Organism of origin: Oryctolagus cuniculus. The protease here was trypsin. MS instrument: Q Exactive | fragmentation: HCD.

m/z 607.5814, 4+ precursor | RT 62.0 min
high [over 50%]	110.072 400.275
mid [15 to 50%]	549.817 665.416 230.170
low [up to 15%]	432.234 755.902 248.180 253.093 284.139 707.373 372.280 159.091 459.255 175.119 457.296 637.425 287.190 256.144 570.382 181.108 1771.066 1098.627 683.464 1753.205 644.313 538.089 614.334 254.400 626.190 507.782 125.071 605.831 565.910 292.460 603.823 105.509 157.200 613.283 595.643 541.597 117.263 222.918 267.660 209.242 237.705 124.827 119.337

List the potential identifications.
[TMT6plex]-GLPPAHDPWEPK[TMT6plex]PDWAR (almost certain, 99%)

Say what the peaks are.
110.072 imm(H)
159.091 imm(W)
175.119 y1
230.170 tag ion
253.093 int(HD)
256.144 int(PW-CO)
284.139 int(PW)
287.190 b1
372.280 a2
400.275 b2
432.234 y3
459.255 b7++
507.782 b8++
549.817 y7++
614.334 y8++
637.425 a5
644.313 y5
665.416 b5
707.373 y9++
755.902 y10++
1098.627 y7

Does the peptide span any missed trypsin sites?
None present.

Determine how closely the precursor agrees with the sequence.
By calculation the m/z is 607.5798, which means an error of +2.6 ppm.

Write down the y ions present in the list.
y1, y3, y5, y7, y8, y9 and y10.